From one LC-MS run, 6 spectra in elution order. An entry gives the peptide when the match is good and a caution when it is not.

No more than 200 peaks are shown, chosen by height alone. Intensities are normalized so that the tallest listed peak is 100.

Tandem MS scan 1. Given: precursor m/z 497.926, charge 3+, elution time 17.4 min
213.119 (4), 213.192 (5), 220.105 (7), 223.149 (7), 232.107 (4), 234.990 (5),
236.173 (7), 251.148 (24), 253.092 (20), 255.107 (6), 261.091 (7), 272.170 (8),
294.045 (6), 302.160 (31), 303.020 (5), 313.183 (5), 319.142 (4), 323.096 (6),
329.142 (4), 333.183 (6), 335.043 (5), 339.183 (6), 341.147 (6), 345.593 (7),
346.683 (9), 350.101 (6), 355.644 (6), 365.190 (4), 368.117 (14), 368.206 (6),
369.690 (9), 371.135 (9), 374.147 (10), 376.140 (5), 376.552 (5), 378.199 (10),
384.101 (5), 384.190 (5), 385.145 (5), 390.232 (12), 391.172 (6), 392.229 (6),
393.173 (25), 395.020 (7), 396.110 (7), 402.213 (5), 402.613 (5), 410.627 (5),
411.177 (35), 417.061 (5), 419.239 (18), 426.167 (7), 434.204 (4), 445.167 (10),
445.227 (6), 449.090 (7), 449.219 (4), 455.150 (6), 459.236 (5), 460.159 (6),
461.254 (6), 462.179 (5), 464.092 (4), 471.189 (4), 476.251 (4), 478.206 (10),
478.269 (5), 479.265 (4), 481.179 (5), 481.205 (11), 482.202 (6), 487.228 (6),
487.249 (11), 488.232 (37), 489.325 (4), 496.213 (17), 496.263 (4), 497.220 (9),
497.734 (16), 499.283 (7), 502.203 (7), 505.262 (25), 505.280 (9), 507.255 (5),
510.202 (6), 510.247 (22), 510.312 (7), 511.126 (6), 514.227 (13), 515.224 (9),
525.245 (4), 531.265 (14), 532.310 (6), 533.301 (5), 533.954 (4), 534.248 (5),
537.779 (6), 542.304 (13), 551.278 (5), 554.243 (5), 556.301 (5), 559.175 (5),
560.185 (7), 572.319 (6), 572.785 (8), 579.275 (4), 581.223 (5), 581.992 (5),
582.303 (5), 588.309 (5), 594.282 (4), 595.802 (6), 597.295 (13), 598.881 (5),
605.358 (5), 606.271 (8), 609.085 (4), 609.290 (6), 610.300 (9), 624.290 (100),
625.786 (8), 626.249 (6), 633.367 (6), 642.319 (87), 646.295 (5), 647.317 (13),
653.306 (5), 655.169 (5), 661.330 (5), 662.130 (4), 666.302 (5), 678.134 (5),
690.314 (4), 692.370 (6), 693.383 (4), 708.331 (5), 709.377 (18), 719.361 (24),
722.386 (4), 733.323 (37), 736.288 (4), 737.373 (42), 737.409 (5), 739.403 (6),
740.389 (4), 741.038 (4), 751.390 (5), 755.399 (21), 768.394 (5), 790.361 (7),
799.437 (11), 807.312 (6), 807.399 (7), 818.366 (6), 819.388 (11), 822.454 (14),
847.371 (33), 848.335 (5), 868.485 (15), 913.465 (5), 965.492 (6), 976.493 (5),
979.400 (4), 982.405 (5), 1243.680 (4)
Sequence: HLC[Carbamidomethyl]VNLIHDDKK
Assignment confidence: 0.99
Identified fragments: 251.148 is b2, 253.092 is int. HD, 368.117 is int. HDD, 369.690 is y6-NH3²⁺, 374.147 is int. C[Carbamidomethyl]VN, 378.199 is y6²⁺, 390.232 is y3, 393.173 is b3-H2O, 411.177 is b3, 481.205 is int. IHDD, 487.228 is int. LC[Carbamidomethyl]VN, 487.249 is y4-H2O, 488.232 is y4-NH3, 496.213 is int. HDDK, 497.220 is int. HDDK+i, 505.262 is y4, 510.247 is b4, 606.271 is b5-H2O, 609.290 is b10²⁺, 624.290 is b5, 642.319 is y5, 709.377 is a6, 719.361 is b6-H2O, 737.373 is b6, 755.399 is y6, 868.485 is y7, 965.492 is y8-NH3

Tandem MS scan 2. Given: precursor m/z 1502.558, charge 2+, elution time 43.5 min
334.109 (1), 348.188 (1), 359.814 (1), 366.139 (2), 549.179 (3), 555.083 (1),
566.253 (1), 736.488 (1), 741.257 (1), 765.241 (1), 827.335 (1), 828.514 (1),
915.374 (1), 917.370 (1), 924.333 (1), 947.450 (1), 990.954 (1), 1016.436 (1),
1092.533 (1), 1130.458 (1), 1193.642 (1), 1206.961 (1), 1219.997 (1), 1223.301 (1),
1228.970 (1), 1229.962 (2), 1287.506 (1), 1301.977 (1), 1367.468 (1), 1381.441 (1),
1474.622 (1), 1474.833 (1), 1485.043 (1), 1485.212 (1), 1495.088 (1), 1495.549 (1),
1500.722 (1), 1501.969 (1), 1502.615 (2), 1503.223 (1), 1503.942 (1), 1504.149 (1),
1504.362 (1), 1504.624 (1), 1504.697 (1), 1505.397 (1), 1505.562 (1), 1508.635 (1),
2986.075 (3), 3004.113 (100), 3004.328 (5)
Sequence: C[Carbamidomethyl]IC[Carbamidomethyl]DPNYTGSAC[Carbamidomethyl]DC[Carbamidomethyl]SLDTSTC[Carbamidomethyl]M[Oxidation]ASNK
Assignment confidence: 0.60
Runners-up: another sequence or form (prob. 0.40)
Identified fragments: 348.188 is y3, 549.179 is b4, 566.253 is y5, 827.335 is y7, 1130.458 is y10, 3004.113 is prec

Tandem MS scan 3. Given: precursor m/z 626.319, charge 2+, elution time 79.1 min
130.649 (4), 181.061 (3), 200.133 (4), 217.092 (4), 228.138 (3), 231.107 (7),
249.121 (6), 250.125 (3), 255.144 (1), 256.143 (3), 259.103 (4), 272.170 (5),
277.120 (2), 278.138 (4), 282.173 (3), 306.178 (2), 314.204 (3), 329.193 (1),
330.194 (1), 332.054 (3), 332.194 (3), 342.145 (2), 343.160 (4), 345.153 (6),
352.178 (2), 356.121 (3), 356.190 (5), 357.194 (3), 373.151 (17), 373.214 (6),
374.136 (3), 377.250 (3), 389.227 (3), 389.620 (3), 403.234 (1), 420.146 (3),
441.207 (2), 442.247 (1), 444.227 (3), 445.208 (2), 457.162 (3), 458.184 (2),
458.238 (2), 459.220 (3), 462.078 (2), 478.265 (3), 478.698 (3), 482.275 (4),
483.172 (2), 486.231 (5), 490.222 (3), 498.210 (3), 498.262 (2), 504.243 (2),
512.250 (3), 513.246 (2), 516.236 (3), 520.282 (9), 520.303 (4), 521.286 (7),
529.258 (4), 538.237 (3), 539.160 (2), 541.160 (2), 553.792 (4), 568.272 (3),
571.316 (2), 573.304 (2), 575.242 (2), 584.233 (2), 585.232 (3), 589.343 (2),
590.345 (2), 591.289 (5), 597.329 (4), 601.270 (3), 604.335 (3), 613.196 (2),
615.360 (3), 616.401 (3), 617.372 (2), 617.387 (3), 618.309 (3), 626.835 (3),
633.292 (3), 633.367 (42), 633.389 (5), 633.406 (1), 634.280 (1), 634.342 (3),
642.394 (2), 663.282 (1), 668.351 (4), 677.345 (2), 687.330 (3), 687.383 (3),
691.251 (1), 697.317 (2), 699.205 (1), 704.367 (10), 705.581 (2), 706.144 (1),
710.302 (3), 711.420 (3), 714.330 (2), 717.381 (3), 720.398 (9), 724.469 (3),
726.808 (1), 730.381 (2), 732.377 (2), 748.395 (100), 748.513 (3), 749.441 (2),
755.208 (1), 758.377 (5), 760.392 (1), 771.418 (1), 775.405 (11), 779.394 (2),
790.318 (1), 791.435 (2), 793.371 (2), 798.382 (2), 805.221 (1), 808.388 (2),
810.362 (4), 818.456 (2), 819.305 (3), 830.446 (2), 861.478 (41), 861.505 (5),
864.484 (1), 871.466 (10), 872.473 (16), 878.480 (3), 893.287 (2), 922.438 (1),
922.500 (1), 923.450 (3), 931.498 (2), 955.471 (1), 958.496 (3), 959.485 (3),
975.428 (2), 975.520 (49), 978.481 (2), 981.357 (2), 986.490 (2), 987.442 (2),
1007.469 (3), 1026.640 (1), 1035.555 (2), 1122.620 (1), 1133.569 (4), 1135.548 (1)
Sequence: EFNLDLFTPR
Assignment confidence: 0.99
Identified fragments: 249.121 is a2, 255.144 is y2-NH3, 272.170 is y2, 277.120 is b2, 343.160 is int. NLD, 356.190 is y3-NH3, 373.151 is b3-H2O, 373.214 is y3, 374.136 is b3-NH3, 486.231 is b4-H2O, 504.243 is b4, 520.282 is y4, 615.360 is y5-H2O, 633.367 is y5, 730.381 is y6-H2O, 748.395 is y6, 861.478 is y7, 958.496 is y8-NH3, 975.520 is y8

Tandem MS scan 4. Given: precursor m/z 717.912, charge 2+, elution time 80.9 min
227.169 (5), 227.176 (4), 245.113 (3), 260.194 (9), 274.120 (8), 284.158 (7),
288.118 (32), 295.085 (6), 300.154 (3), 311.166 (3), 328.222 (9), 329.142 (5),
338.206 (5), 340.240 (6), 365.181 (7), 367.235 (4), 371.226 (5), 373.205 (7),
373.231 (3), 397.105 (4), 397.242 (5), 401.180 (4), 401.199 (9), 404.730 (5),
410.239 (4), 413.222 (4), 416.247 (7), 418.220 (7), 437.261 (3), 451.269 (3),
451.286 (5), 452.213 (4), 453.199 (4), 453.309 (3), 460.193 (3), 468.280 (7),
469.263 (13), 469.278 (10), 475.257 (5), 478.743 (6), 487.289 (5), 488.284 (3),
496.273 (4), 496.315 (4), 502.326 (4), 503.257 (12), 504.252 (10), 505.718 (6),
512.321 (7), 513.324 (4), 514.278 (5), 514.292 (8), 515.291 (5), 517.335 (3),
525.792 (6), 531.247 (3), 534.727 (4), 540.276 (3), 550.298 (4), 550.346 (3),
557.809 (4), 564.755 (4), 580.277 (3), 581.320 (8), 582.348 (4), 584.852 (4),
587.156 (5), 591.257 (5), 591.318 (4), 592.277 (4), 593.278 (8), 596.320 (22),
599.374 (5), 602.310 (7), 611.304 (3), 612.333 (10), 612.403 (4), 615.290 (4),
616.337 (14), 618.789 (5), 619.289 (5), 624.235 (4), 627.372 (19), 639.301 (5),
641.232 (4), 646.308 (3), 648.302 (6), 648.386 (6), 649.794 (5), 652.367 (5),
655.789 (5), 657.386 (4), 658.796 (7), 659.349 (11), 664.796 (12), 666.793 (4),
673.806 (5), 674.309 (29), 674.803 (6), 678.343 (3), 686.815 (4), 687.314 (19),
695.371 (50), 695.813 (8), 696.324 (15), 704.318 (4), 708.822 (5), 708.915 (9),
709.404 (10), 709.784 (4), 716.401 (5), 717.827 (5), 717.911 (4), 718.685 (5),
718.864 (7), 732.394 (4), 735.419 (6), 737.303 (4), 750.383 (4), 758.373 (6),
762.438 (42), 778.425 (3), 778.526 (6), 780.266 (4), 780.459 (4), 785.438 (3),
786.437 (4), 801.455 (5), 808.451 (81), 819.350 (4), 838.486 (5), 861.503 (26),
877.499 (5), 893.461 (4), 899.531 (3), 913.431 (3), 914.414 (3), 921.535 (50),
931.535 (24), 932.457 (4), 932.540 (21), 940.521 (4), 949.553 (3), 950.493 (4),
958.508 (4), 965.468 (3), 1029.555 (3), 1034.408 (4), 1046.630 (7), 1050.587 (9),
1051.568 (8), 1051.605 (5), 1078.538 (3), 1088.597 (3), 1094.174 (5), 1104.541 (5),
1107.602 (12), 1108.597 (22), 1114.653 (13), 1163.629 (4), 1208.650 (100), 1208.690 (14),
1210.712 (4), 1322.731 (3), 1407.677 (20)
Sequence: LLTGEILNFSSLK
Assignment confidence: 0.99
Identified fragments: 227.176 is b2, 260.194 is y2, 288.118 is int. TGE, 300.154 is int. GEI, 328.222 is b3, 367.235 is b4-H2O, 401.199 is int. LTGE, 404.730 is y7²⁺, 416.247 is y4-H2O, 488.284 is int. ILNF, 496.273 is b5-H2O, 514.292 is b5, 515.291 is b5+i, 525.792 is y9²⁺, 581.320 is y5, 596.320 is y11-NH3²⁺, 599.374 is a6, 627.372 is b6, 652.367 is y12-H2O²⁺, 678.343 is y6-NH3, 695.371 is y6, 708.915 is prec-H2O²⁺, 709.404 is prec-NH3²⁺, 717.911 is prec²⁺, 808.451 is y7, 921.535 is y8, 1050.587 is y9, 1088.597 is b10, 1107.602 is y10, 1208.650 is y11

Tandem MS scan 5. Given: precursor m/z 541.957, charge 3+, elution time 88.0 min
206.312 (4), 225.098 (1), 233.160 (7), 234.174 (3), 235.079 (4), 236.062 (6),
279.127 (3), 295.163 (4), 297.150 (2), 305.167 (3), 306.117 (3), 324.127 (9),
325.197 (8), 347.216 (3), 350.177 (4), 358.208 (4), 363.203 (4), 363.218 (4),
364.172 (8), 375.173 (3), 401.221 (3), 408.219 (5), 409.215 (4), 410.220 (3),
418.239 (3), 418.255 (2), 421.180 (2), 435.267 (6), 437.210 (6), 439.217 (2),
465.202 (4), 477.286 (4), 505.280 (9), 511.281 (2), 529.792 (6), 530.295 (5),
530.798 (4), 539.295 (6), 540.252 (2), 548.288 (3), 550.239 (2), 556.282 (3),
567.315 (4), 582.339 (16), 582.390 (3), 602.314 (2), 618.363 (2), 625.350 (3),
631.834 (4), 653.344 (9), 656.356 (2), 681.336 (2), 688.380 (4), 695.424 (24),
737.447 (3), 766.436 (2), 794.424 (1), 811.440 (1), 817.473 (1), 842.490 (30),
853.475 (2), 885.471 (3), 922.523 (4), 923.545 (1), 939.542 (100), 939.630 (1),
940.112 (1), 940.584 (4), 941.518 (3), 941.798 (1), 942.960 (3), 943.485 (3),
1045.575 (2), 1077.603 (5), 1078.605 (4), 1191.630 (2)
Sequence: TFIADHPFLFFIR
Assignment confidence: 0.75
Runners-up: TFIADHPFIFFIR (prob. 0.20)
The sequence fits with Ile and with Leu.
Identified fragments, taking the likeliest candidate: 324.127 is int. ADH, 418.239 is y3-NH3, 421.180 is int. ADHP, 435.267 is y3, 437.210 is int. IADH, 505.280 is int. PFLF, 582.339 is y4, 631.834 is y10²⁺, 688.380 is y11²⁺, 695.424 is y5, 842.490 is y6, 922.523 is y7-NH3, 939.542 is y7, 1191.630 is y9

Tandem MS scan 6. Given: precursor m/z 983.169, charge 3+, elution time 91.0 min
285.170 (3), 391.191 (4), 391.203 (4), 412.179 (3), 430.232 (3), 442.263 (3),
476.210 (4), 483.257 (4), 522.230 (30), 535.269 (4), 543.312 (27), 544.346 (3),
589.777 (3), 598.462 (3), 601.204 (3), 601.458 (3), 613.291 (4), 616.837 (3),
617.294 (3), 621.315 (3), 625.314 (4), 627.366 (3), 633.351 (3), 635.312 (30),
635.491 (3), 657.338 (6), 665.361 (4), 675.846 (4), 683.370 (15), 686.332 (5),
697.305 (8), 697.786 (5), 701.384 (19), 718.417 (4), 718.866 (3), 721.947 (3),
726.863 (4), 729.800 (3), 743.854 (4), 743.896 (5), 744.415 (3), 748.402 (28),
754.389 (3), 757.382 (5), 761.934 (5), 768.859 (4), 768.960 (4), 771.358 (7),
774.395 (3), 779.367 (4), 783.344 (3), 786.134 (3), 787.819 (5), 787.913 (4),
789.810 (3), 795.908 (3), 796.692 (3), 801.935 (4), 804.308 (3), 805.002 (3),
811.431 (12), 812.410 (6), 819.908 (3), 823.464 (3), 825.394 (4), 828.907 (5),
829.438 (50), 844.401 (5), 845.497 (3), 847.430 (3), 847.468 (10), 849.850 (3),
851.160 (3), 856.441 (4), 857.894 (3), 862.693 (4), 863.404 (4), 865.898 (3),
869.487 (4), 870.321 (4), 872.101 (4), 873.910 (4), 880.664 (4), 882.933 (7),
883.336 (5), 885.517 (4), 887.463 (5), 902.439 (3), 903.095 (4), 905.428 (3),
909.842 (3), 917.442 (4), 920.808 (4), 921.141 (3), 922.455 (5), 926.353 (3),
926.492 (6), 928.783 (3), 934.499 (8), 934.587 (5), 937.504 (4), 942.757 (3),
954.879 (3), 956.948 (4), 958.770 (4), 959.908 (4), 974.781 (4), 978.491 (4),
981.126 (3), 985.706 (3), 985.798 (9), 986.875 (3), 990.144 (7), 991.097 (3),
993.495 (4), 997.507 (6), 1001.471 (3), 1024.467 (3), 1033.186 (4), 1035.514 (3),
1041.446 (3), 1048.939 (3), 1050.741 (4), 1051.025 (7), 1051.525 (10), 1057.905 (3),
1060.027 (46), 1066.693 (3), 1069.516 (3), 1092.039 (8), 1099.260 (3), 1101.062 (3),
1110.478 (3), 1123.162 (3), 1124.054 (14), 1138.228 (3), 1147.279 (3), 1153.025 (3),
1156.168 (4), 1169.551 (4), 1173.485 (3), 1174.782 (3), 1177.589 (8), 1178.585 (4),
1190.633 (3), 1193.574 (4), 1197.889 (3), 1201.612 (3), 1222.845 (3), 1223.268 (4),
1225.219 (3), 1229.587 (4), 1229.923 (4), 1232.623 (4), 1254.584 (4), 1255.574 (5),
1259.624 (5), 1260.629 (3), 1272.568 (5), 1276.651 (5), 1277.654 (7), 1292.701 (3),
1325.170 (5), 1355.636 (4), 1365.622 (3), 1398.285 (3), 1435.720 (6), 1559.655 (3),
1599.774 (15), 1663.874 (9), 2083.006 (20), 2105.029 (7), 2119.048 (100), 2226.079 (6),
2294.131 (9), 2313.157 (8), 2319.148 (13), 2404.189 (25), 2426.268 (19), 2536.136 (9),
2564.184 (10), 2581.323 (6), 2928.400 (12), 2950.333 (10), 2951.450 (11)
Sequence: STLQLSAQPGSLC[Carbamidomethyl]GLSAVDQSVLIMESR
Assignment confidence: 0.99
Identified fragments: 391.191 is y3, 430.232 is b4, 442.263 is int. LQLS, 522.230 is y4, 543.312 is b5, 635.312 is y5, 683.370 is b7-H2O, 701.384 is b7, 748.402 is y6, 811.431 is b8-H2O, 812.410 is b8-NH3, 829.438 is b8, 847.468 is y7, 882.933 is y16²⁺, 926.492 is b9, 934.499 is y8, 1051.025 is y20-H2O²⁺, 1051.525 is y20-H2O²⁺+i, 1060.027 is y20²⁺, 1124.054 is y21²⁺, 1177.589 is y10, 1178.585 is y10+i, 1259.624 is y24²⁺, 1276.651 is y11, 1277.654 is y11+i, 2083.006 is b21-H2O, 2119.048 is y20, 2313.157 is b23, 2426.268 is b24

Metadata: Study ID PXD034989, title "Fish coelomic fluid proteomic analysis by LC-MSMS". The digesting enzyme was trypsin. Recorded on timsTOF Pro.